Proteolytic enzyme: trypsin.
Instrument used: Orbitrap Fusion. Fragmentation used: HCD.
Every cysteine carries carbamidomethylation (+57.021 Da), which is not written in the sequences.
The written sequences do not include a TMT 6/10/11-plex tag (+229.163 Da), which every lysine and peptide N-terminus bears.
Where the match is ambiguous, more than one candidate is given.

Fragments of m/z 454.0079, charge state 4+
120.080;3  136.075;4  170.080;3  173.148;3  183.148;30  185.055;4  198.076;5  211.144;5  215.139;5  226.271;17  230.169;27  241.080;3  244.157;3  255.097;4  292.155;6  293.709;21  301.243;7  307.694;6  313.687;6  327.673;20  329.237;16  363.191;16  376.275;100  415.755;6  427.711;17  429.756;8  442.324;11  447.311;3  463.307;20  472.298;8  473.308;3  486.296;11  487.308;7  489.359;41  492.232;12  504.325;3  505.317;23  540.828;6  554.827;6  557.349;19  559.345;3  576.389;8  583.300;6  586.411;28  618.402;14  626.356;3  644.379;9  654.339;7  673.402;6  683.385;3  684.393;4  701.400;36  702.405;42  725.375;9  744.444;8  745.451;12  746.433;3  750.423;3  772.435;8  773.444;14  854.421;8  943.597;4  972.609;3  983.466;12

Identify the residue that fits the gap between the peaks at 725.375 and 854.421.
The gap is 129.046, which matches glutamate (E), residue mass 129.043.

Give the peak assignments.
tag ion (230.169); y_2-H2O++ (244.157); b_3++ (292.155); b_4++ (327.673); b_5++ (363.191); y_1+ (376.275); b_6++ (427.711); y_2-H2O+ (487.308); b_7++ (492.232); y_2+ (505.317); b_3+ (583.300); y_3+ (618.402); b_4+ (654.339); b_5+ (725.375); b_6+ (854.421); b_7+ (983.466)

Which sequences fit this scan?
1. HTDAAEEVLLEK - confident